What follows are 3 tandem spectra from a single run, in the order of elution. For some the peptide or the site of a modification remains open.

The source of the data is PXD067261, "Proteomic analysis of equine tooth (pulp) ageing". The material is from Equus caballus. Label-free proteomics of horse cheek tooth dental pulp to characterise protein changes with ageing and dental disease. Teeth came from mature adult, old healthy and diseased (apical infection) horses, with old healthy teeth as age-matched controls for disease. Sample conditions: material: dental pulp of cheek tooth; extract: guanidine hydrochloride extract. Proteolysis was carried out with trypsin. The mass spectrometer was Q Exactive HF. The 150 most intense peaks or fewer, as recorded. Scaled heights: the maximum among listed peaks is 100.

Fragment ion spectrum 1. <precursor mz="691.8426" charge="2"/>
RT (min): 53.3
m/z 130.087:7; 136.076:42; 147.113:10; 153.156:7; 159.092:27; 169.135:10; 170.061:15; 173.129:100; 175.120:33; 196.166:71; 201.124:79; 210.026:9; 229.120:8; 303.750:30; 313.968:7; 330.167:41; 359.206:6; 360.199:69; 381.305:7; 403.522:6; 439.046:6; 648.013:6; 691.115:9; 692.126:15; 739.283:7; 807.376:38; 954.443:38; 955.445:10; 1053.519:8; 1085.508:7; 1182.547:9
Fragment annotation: 173.129 -> a2, 175.120 -> y1, 201.124 -> b2, 229.120 -> internal EV, 330.167 -> b3, 360.199 -> y3, 807.376 -> y7, 954.443 -> y8, 955.445 -> y8 isotope, 1053.519 -> y9, 1182.547 -> y10
Best hit: SIEVFGQFN[Deamidated]GQR
Match probability: 98%
Bonds covered: 6 of 11

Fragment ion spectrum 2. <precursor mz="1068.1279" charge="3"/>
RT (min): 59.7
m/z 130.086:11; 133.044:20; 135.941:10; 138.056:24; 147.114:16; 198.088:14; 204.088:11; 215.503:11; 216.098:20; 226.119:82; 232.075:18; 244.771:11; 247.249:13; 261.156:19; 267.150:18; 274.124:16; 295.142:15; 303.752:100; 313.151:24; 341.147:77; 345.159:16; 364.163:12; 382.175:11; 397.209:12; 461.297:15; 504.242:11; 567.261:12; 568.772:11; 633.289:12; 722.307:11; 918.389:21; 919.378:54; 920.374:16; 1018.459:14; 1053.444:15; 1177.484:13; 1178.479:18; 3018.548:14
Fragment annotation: 130.086 -> y1-NH3, 133.044 -> immonium C(cam), 147.114 -> y1, 226.119 -> internal APG, 261.156 -> y2, 267.150 -> a2, 295.142 -> b2, 313.151 -> internal PQS, 341.147 -> internal DPQ, 345.159 -> internal LC[Carbamidomethyl]A, 364.163 -> b3-H2O, 382.175 -> b3, 504.242 -> y4, 633.289 -> y5, 919.378 -> y8, 920.374 -> y8 isotope, 1018.459 -> y9, 1053.444 -> b10, 1178.479 -> y10
Best hit: FFSQSC[Carbamidomethyl]APGADPQSSLC[Carbamidomethyl]ALC[Carbamidomethyl]VGNN[Deamidated]ENENK
Match probability: 55%
Next best: FFSQSC[Carbamidomethyl]APGADPQSSLC[Carbamidomethyl]ALC[Carbamidomethyl]VGN[Deamidated]NENENK (35%)
Too few site-determining ions to place the modification firmly.

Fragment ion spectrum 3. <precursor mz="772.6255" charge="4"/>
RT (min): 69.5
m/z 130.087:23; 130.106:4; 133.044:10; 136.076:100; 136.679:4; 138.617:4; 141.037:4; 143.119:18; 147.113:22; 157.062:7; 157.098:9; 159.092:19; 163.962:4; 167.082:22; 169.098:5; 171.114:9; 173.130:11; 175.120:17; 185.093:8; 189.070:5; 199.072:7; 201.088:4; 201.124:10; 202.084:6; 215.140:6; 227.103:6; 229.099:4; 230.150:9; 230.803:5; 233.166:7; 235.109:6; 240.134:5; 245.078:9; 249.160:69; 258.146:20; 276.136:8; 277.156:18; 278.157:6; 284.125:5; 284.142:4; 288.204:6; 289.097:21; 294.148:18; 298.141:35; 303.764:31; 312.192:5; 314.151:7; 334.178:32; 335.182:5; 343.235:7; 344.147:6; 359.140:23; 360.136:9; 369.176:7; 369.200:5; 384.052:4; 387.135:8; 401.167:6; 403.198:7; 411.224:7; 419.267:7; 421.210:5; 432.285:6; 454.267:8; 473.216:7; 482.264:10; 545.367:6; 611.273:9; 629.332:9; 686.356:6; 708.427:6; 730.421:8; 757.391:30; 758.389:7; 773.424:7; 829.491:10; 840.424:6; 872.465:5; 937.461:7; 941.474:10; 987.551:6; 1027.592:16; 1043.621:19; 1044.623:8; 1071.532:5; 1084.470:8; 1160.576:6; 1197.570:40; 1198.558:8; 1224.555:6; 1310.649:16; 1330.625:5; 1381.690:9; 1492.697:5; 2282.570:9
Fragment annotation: 130.087 -> y1-NH3, 147.113 -> y1, 169.098 -> b2, 230.150 -> y2-CH4SO, 294.148 -> y2, 298.141 -> b3, 343.235 -> y3-CH4SO, 369.176 -> b4, 454.267 -> a5, 482.264 -> b5, 629.332 -> b6, 757.391 -> b7, 758.389 -> b7 isotope, 941.474 -> b9
Best hit: APEALFQPSFLGMESSGIHETTFNSIM[Oxidation]K selected as M+2
Match probability: 45%
Next best: APEALFQPSFLGM[Oxidation]ESSGIHETTFNSIMK selected as M+2 (30%); APEALFQP[Oxidation]SFLGMESSGIHETTFNSIMK selected as M+2 (15%)
Too few site-determining ions to place the modification firmly.